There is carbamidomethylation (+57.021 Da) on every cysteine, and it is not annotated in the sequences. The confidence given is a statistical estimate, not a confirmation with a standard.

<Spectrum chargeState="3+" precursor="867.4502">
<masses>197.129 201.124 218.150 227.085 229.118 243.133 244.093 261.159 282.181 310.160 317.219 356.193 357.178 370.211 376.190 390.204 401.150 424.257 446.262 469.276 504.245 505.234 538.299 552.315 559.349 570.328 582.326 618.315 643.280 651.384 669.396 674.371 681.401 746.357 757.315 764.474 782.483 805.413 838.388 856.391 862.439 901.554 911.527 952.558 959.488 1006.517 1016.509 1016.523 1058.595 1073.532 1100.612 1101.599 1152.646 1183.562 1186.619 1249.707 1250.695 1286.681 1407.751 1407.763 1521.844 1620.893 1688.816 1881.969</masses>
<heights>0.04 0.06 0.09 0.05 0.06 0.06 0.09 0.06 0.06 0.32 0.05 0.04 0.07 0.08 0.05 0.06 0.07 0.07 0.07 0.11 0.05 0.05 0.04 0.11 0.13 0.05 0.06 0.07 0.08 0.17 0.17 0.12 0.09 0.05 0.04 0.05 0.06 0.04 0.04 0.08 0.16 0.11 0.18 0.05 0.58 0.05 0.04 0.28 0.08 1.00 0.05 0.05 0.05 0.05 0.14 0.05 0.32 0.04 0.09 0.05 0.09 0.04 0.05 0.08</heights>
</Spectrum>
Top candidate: LGAQVTVIEFLDQIGGPGMDLEVAK - 90%
Mods: none
Calculated mass: 2599.3567 Da
Precursor error: -10.7 ppm
Explained intensity: 64%
Backbone bonds with an ion: 19 of 24
Protein's organism: Sordaria macrospora
Peak annotations: 201.124 [y2-17]; 218.150 [y2]; 229.118 [LD internal]; 243.133 [IE internal]; 244.093 [DQ internal]; 261.159 [FL internal]; 317.219 [y3]; 356.193 [GAQV internal]; 357.178 [LDQ internal]; 370.211 [b4]; 376.190 [FLD internal]; 390.204 [IEF internal]; 401.150 [PGMD internal]; 446.262 [y4]; 469.276 [b5]; 504.245 [FLDQ internal]; 505.234 [EFLD internal]; 552.315 [b6-18]; 559.349 [y5]; 570.328 [b6]; 643.280 [PGMDLE internal]; 651.384 [b7-18]; 669.396 [b7]; 674.371 [y6]; 764.474 [b8-18]; 782.483 [b8]; 805.413 [y7]; 862.439 [y8]; 911.527 [b9]; 959.488 [y9]; 1016.509 [y10]; 1058.595 [b10]; 1073.532 [y11]; 1186.619 [y12]; 1286.681 [b12]

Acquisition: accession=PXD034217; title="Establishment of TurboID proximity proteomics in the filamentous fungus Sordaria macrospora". Biological source: Sordaria macrospora. Experimental condition: material: mycelium; medium: Sordaria Westergaard's medium with 50 nM biotin and 40 mg/L arginine; time: 4 days growth; treatment: biotin boost 10 µM, 30 min; extract: biotin affinity purification (Strep-Tactin). Protease: trypsin. The instrument in this experiment was Q Exactive HF. Peaks come from MaxQuant's processed lists, in which most multiply charged fragments are given as 1+.